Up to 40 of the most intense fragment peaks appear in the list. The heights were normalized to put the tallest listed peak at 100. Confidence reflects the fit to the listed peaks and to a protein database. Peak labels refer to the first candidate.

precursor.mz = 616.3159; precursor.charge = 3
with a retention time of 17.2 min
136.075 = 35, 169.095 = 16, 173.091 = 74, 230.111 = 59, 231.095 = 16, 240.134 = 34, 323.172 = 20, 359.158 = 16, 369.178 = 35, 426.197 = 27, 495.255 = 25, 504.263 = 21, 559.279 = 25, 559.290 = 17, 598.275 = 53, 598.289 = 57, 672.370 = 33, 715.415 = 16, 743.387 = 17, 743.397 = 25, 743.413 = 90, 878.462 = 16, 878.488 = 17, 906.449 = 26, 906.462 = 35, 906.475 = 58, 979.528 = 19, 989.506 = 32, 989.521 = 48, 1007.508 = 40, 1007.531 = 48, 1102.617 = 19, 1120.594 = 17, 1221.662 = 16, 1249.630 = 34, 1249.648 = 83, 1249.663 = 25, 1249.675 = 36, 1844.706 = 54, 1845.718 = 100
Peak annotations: 136.075: imm. Y | 169.095: int. PA | 173.091: y2 | 230.111: y3 | 240.134: int. PAA | 359.158: y4 | 369.178: int. EPAA | 426.197: int. PAAEG | 495.255: b9-H2O^2+ | 504.263: b9^2+ | 559.279: b5 | 598.289: y7 | 672.370: b6 | 715.415: a7 | 743.397: b7 | 878.462: a8 | 906.462: b8 | 979.528: a9 | 989.506: b9-H2O | 1007.508: b9 | 1102.617: b10-H2O | 1120.594: b10 | 1249.648: b11
Likeliest peptide: TTRAELAYTLEPAAEGPG (confidence 99%)
Mods: none | Bonds covered: 10 of 17 | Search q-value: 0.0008 | From protein: Transmembrane protein 132A (TMEM132A, Q24JP5) | Precursor neutral mass: 1845.926 Da

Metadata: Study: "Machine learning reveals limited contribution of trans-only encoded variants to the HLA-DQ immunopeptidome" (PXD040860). Source species: Homo sapiens. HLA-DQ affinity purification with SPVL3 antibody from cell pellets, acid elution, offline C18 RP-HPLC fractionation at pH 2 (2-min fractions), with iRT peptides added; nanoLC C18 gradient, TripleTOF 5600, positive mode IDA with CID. These are peptides measured without any protease digest. Mass spectrometer used: TripleTOF 5600.